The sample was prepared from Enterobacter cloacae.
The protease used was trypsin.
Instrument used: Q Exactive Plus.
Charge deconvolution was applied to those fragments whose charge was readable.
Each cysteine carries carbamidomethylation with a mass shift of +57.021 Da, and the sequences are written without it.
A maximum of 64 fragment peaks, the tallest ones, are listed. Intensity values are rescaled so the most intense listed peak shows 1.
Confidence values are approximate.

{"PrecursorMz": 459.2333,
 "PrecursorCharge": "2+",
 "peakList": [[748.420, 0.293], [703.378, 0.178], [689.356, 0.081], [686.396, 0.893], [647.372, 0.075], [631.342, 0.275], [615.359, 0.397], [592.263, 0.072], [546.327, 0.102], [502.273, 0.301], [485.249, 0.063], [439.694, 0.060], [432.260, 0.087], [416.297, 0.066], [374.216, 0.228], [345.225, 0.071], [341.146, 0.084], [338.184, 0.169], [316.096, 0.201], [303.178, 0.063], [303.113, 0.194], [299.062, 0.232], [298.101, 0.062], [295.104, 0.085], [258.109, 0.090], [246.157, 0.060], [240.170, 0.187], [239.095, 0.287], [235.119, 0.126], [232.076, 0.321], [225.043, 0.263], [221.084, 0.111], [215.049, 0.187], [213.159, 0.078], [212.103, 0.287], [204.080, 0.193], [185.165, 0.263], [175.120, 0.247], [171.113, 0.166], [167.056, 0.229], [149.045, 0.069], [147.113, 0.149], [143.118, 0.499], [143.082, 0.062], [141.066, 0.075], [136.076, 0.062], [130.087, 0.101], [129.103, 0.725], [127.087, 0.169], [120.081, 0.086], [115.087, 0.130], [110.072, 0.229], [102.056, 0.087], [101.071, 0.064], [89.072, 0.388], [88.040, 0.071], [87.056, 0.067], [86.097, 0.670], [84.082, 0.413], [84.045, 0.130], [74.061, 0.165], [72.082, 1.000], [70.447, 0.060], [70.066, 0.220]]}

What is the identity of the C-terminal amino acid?
R (arginine).

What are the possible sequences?
ACALQAGAR (high)

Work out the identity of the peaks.
175.12 is y1, 246.16 is y2, 303.18 is y3, 374.22 is y4, 502.27 is y5, 615.36 is y6, 686.40 is y7, 232.08 is b2, 303.11 is b3, 485.25 is y5-NH3, 204.08 is a2, 84.05 is Imm-Q-NH3, 86.10 is Imm-L/I, 101.07 is Imm-Q

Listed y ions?
y1, y2, y3, y4, y5, y6 and y7.